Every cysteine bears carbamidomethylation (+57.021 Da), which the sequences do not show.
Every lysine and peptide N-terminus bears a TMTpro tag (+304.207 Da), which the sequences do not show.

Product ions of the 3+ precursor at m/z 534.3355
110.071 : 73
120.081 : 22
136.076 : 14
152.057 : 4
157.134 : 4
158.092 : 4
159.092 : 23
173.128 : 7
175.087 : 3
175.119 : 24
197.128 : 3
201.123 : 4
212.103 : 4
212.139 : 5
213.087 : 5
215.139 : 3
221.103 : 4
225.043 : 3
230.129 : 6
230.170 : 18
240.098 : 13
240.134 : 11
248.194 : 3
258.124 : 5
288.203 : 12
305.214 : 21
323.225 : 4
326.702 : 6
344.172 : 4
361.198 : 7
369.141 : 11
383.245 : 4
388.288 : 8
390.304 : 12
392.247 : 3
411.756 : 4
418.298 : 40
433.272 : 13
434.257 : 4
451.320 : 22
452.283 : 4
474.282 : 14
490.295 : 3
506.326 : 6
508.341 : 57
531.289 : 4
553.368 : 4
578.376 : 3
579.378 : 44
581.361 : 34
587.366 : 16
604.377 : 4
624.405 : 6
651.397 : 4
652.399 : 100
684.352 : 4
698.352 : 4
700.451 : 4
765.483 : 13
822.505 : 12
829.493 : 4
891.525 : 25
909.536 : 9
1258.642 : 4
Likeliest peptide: LYAIGSLAGK, 99%
Elemental formula: C62[13C]14H127N13[15N]4O19
Calculated mass: 1599.9845 Da
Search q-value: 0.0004
Protein: Kelch-like protein 21 (KLHL21, Q9UJP4)
Position in protein: 424-433
Observed mass: 1599.985 Da
Order taken from the database: none
Annotated peaks: 136.08 (imm Y); 173.13 (internal SL-28); 201.12 (internal SL); 305.21 (cleaved tag); 390.30 (a1); 418.30 (b1); 451.32 (y1); 508.34 (y2); 553.37 (a2); 579.38 (y3); 581.36 (b2); 624.41 (a3); 652.40 (b3); 765.48 (b4); 822.51 (b5); 891.53 (b6-18); 909.54 (b6)

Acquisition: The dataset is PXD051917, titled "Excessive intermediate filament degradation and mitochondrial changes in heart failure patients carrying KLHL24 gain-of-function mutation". The sample was prepared from Homo sapiens. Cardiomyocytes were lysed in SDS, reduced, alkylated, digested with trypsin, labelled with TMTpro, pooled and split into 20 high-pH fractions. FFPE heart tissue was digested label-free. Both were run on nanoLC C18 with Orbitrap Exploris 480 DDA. Digest: trypsin. For these measurements the instrument was Orbitrap Exploris 480 and fragmentation was done by HCD.